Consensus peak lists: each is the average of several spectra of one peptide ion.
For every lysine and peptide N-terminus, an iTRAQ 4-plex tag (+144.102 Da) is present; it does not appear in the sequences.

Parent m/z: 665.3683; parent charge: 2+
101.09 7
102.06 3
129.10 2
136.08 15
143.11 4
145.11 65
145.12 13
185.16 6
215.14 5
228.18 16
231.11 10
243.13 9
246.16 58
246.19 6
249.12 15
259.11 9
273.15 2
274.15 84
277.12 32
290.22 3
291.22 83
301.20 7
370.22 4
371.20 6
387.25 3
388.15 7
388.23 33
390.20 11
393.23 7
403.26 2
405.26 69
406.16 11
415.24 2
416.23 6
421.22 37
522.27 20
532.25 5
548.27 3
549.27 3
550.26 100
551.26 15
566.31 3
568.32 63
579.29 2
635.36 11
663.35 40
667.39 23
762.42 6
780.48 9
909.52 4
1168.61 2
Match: EFELVYNK
Reliability: 0.99
Formula: C57[13C]6H96N12[15N]2O17
Theoretical neutral mass: 1328.7220 Da
Matched intensity: 85%
Bonds covered: 7 of 7
Protein: ATP synthase subunit delta, chloroplastic (ATPD, Q9SSS9)
Residues: 141-148
Order taken from the database: none
Fragment ions:
ion	m/z
y1	291.22
y2	405.26
y3	568.32
y4	667.39
y5	780.48
y6	909.52
b1	274.15
b2	421.22
b3	550.26
b4	663.35
b5	762.42
y2-H2O	387.25
y2-NH3	388.23
b3-H2O	532.25
a1	246.16
a2	393.23
a3	522.27
a4	635.36
EL-CO internal	215.14
EL internal	243.13
FE-CO internal	249.12
FE-H2O internal	259.11
FE internal	277.12
FEL internal	390.20
immonium E	102.06
immonium Y	136.08
whole tag	145.11

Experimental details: The sample material stems from Arabidopsis thaliana. Fragmentation: HCD.